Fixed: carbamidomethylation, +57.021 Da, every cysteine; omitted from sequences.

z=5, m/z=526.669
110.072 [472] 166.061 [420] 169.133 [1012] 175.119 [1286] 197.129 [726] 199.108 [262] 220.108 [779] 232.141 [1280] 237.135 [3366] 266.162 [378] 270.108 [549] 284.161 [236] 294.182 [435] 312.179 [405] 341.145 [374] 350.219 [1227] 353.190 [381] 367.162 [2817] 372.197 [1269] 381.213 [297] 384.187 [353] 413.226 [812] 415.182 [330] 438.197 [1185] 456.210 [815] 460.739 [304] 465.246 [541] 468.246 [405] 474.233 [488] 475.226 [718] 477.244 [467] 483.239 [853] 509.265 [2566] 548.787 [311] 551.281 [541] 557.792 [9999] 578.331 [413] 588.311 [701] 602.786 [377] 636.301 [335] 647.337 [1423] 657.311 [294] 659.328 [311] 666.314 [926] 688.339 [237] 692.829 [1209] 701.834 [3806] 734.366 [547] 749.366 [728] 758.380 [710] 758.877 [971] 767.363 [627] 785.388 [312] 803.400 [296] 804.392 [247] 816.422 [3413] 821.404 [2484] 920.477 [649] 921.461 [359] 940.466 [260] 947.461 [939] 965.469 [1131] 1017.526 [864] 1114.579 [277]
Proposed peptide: KHSPTSEPTPPGDALPPVSSPHTHR 99%
Modifications: none
Chemical formula: C114H177N35O37
Theoretical neutral mass: 2628.3045 Da
Share of listed intensity explained: 74%
Precursor neutral mass: 2628.309 Da
Residues the ladder does not order: K1-H2, P4-E7, P8-T9, P10-D13, P21-H22
Ions assigned: {"y1": 175.119, "y2": 312.179, "y3": 413.226, "y5": 647.337, "y6": 734.366, "y7": 821.404, "y8": 920.477, "y8 2+": 460.739, "y9": 1017.526, "y9 2+": 509.265, "y10": 1114.579, "y10 2+": 557.792, "y10 3+": 372.197, "b2": 266.162, "b3": 353.190, "b7": 767.363, "b7 2+": 384.187, "b9": 965.469, "b9 2+": 483.239, "b13 2+": 666.314, "b14 2+": 701.834, "b15 2+": 758.380, "y7-H2O": 803.400, "y10-H2O 2+": 548.787, "b7-H2O": 749.366, "b9-H2O": 947.461, "b9-H2O 2+": 474.233, "b13-H2O 2+": 657.311, "b14-H2O 2+": 692.829, "internal-PV-CO": 169.133, "internal-PV": 197.129, "internal-PT": 199.108, "internal-PGD": 270.108, "internal-PVS": 284.161, "internal-PPV": 294.182, "internal-PGDA": 341.145, "internal-PPGD": 367.162, "internal-PPVS": 381.213, "internal-PTSE": 415.182, "internal-PPGDA": 438.197, "internal-PPVSS": 468.246, "internal-PPGDAL": 551.281, "H immonium": 110.072, "b15 2+ isotope": 758.877}

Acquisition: Biological source: Homo sapiens. Peptides were fragmented with HCD.